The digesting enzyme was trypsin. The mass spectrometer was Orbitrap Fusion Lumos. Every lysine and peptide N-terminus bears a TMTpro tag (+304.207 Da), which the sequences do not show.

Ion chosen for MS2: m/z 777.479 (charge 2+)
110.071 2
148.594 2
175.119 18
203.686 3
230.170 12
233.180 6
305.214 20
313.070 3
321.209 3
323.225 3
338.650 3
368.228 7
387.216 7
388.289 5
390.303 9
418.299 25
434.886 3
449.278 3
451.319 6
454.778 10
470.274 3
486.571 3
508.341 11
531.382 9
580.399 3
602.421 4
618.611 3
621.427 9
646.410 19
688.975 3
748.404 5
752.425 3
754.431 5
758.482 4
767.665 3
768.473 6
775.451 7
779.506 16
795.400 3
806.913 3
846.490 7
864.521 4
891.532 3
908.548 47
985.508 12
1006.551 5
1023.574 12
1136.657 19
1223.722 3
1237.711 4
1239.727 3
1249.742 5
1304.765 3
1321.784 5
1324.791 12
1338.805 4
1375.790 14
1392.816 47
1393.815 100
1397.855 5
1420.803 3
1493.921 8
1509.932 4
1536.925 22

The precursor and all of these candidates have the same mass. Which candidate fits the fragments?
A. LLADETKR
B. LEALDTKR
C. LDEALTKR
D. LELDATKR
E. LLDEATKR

E fits best. For the b and y ions, the match counts are 7 for A, 4 for B, 4 for C, 6 for D and 11 for E.

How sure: confident
Fragment annotation:
175.119 y1+
305.214 intact tag
390.303 a1+
418.299 b1+
454.778 y5++
531.382 b2+
646.410 b3+
768.473 precursor-H2O++
775.451 b4+
779.506 y4+
846.490 b5+
908.548 y5+
1006.551 y6-NH3+
1023.574 y6+
1136.657 y7+